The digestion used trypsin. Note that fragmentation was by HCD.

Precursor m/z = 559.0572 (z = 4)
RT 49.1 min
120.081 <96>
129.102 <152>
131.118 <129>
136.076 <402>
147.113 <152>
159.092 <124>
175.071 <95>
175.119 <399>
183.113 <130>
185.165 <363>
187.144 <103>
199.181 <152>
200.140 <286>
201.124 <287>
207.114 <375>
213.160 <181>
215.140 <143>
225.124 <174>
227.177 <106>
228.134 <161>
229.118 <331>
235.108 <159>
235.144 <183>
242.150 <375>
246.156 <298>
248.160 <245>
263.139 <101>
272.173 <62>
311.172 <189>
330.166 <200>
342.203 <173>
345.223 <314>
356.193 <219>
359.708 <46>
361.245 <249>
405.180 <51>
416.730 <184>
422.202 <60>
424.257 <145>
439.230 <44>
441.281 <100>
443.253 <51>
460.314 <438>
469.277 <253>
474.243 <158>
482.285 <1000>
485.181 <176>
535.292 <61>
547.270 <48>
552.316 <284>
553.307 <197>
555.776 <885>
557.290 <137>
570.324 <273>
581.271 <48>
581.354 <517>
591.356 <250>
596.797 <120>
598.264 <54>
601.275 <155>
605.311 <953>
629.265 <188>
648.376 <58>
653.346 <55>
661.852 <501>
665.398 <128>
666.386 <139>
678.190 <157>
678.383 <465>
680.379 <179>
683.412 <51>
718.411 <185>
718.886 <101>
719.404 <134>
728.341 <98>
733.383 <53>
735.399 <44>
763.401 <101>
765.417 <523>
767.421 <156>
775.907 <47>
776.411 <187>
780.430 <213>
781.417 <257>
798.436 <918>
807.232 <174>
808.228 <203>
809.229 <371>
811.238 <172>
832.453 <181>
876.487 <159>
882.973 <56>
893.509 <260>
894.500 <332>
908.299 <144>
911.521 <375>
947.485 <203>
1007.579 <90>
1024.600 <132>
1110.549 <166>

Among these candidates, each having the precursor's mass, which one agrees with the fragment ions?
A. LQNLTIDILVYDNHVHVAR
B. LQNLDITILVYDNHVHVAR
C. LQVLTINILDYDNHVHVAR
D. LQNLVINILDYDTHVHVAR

Pick A, LQNLTIDILVYDNHVHVAR. Matching the b and y ions to the spectrum gives 25 for A, 23 for B, 15 for C and 12 for D.

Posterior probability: 0.98
Matched peaks:
* 482.29 = y4
* 605.31 = y10++
* 798.44 = b7
* 555.78 = y9++
* 581.35 = y5
* 661.85 = y11++
* 136.08 = imm. Y
* 175.12 = y1
* 911.52 = b8
* 242.15 = b2
* 185.17 = int. LV-CO
* 894.50 = b8-NH3
* 229.12 = int. ID
* 345.22 = y3
* 246.16 = y2
* 201.12 = int. ID-CO
* 200.14 = int. NL-CO
* 552.32 = b5-H2O
* 570.32 = b5
* 893.51 = b8-H2O
* 781.42 = b7-NH3
* 469.28 = b4
* 356.19 = b3
* 780.43 = b7-H2O
* 947.49 = y8
* 330.17 = int. TID
* 718.41 = y6
* 416.73 = y7++
* 235.14 = int. VY-CO
* 832.45 = y7
* 213.16 = int. LV
* 225.12 = b2-NH3
* 342.20 = int. IDI
* 1110.55 = y9
* 228.13 = int. NL
* 474.24 = y8++
* 199.18 = int. IL-CO
* 215.14 = int. LT
* 666.39 = b6-NH3
* 1024.60 = b9
* 665.40 = b6-H2O
* 596.80 = y10-NH3++
* 227.18 = int. IL
* 187.14 = int. LT-CO
* 263.14 = int. VY
* 441.28 = a4
* 1007.58 = b9-NH3
* 882.97 = y15++
* 443.25 = int. LTID
* 683.41 = b6
* 775.91 = y13++
* 359.71 = y6++